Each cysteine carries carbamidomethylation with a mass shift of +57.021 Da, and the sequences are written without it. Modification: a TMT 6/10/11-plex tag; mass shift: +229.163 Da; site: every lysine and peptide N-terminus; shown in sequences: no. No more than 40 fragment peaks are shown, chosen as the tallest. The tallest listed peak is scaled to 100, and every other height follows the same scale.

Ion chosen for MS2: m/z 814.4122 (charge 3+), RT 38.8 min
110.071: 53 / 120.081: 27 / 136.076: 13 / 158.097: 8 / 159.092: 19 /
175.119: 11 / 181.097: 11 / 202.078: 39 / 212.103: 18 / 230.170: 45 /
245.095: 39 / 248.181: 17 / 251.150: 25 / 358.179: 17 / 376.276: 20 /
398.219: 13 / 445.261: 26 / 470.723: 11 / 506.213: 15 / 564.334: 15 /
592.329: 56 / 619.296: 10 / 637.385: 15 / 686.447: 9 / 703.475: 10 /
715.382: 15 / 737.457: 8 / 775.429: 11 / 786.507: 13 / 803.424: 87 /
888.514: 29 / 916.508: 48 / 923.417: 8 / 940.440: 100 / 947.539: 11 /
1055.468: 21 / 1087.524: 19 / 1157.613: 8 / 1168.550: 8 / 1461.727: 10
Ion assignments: 175.119 y1 +R, 506.213 y4 +CGN, 619.296 y5 +I, 940.440 y8 +PSH, 470.723 y8 2+, 1055.468 y9 +D, 1168.550 y10 +I, 445.261 b2 +SQ, 592.329 b3 +F, 803.424 b5 +PN, 916.508 b6 +I, 245.095 y4-NH3 2+, 923.417 y8-NH3, 1461.727 y13-CH4SO, 564.334 a3, 775.429 a5, 888.514 a6, 212.103 int PN, 251.150 int HI, 358.179 int IPM[Oxidation], 110.071 immonium H, 120.081 immonium F, 230.170 intact tag
Possible peptides:
1) SQFPNIPM[Oxidation]LIDPSHICGNR (almost certain)
Modified residues: oxidation on M8; Molecular formula: C103[13C]4H170N29[15N]O31S2; Monoisotopic mass: 2440.2194 Da; Share of listed intensity explained: 74%; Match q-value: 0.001; Residues the ladder does not order: S1-Q2, P4-N5, P7-L9, P12-H14, C16-N18

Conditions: The biological material was derived from Chryseobacterium sp. P567. Proteolysis: trypsin. The spectra come from Orbitrap Exploris 480, and fragmentation was by HCD.